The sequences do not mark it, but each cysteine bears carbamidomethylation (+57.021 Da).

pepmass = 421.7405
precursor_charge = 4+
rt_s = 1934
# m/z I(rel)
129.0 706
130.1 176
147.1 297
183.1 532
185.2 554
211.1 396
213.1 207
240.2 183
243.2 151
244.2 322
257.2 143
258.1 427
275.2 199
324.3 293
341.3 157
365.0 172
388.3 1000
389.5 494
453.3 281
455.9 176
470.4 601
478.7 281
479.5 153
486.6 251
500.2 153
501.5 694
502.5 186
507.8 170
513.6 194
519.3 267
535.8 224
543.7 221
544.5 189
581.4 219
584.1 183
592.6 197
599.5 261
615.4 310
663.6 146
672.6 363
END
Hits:
- KVIEQAQHINLLQK + a sodium ion in place of a proton (+21.982 Da) (site open) 0.90
Precursor neutral mass: 1682.933 Da
Peak annotations: {"147.1": "y1", "211.1": "b2-NH3", "257.2": "y2-H2O", "258.1": "y2-NH3", "275.2": "y2", "341.3": "b3", "365.0": "y6++", "388.3": "y3", "478.7": "b8++", "501.5": "y4", "502.5": "y4 isotope", "535.8": "b9++", "592.6": "b10++", "615.4": "y5", "672.6": "y11++"}

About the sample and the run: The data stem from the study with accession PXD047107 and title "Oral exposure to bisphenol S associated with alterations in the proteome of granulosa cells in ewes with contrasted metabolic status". This sample is of Ovis aries origin. Recorded for this sample: strain: Ile-de-France; material: granulosa cells from preovulatory follicles; fraction: gel band 2. Peptides were generated by digestion with trypsin. MS instrument: LTQ Orbitrap Velos. MS2 resolution: low (0.5 m/z tolerance).